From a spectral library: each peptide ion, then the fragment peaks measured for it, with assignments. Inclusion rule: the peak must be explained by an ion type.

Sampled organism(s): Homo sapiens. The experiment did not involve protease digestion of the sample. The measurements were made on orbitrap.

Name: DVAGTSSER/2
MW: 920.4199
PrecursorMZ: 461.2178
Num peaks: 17
72.081 8 imm. V
74.061 4 imm. T
88.040 2 a1
143.118 3 internal VA-CO
171.113 2 internal VA
175.119 8 y1
187.108 100 a2
215.103 35 b2
286.139 4 b3
345.166 8 y7-H2O++
391.195 2 y3
478.227 9 y4
579.270 7 y5
636.296 36 y6
689.328 7 y7-H2O
690.308 3 y7-NH3
707.333 89 y7
Estimated confidence: very strong

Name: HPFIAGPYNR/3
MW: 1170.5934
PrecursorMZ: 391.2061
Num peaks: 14
86.097 100 imm. L/I
110.072 8 imm. H
120.081 25 imm. F
136.076 17 imm. Y
175.120 31 y1
235.119 13 b2
275.143 18 y4++
289.162 12 y2
364.178 28 b3-H2O
382.189 12 b3
452.226 40 y3
495.270 24 b4
549.278 24 y4
606.303 19 y5
Estimated confidence: very strong

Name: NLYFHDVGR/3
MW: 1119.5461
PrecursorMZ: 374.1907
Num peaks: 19
86.097 60 imm. L/I
87.056 12 a1
110.072 20 imm. H
112.088 4 imm. R-NH3
120.081 72 imm. F
136.076 29 imm. Y
175.119 20 y1
200.140 24 a2
211.108 5 b2-NH3
232.141 13 y2
253.094 4 internal HD
283.145 10 y5-H2O++
285.135 12 internal FH
331.210 28 y3
438.704 4 y7-NH3++
446.237 47 y4
583.295 100 y5
730.363 81 y6
893.435 17 y7
Estimated confidence: very strong

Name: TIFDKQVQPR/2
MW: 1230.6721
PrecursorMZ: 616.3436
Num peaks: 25
86.097 4 imm. L/I
101.072 2 imm. Q
120.081 7 imm. F
175.119 3 y1
187.145 55 a2
215.140 18 b2
226.120 2 internal QP
244.131 2 internal DK
255.146 2 y2-NH3
263.103 1 internal FD
272.172 9 y2
369.719 1 y6-NH3++
391.201 2 internal FDK
400.231 8 y3
499.299 11 y4
519.260 2 internal FDKQ
607.344 1 p-H2O++
607.836 2 p-NH3++
627.359 25 y5
733.387 2 b6
755.454 36 y6
870.481 30 y7
1017.550 100 y8
1130.642 6 y9
1231.682 55 p
Estimated confidence: very strong